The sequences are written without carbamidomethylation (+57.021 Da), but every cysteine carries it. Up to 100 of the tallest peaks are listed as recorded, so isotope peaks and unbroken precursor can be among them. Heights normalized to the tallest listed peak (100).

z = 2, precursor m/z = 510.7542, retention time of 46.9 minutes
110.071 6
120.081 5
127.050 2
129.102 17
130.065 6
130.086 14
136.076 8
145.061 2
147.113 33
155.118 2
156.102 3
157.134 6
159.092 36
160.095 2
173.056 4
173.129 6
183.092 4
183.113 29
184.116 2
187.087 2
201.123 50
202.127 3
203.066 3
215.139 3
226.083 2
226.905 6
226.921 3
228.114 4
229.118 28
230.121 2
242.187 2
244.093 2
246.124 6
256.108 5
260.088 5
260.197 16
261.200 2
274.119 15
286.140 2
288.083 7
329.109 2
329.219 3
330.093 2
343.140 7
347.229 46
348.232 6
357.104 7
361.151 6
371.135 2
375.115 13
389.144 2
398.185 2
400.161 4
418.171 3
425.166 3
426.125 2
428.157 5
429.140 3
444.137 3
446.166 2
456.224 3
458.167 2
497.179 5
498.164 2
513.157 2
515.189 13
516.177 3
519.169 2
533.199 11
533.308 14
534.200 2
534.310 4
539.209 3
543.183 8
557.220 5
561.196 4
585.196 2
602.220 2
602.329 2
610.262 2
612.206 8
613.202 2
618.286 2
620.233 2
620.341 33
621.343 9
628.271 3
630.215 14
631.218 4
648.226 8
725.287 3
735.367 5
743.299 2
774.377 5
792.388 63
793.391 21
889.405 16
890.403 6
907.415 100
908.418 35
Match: IDGDSWSIK
Match probability: 0.99
Alternatives: n/a
Formula: C45H69N11O16
Calculated mass: 1019.4924 Da
Intensity explained: 72%
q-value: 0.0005
From protein: Sodium/calcium exchanger regulatory protein 1 (C4N147)
Location: 45-53
Stretches of unproven order: none
Peak assignments:
mz,ion
129.102,y1-H2O
130.086,y1-NH3
145.061,DG-CO internal
147.113,y1
159.092,imm W
160.095,imm W M+1
173.056,DG internal
201.123,a2
202.127,a2 M+1
203.066,DS internal
229.118,b2
230.121,b2 M+1
242.187,y2-H2O
246.124,SW-CO internal
256.108,SW-H2O internal
260.088,GDS internal
260.197,y2
261.200,y2 M+1
274.119,SW internal
286.140,b3
288.083,DGD internal
329.219,y3-H2O
343.140,SWS-H2O internal
347.229,y3
348.232,y3 M+1
361.151,SWS internal
371.135,DSW-H2O internal
375.115,DGDS internal
389.144,DSW internal
446.166,GDSW internal
533.308,y4
534.310,y4 M+1
602.329,y5-H2O
620.341,y5
621.343,y5 M+1
735.367,y6
743.299,b7-H2O
774.377,y7-H2O
792.388,y7
793.391,y7 M+1
889.405,y8-H2O
890.403,y8-H2O M+1
907.415,y8
908.418,y8 M+1

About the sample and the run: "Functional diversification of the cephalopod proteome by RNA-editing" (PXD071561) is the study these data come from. Sample origin: Doryteuthis pealeii. Enzyme used for proteolysis: trypsin. MS/MS on Orbitrap Exploris 480, fragmentation by HCD.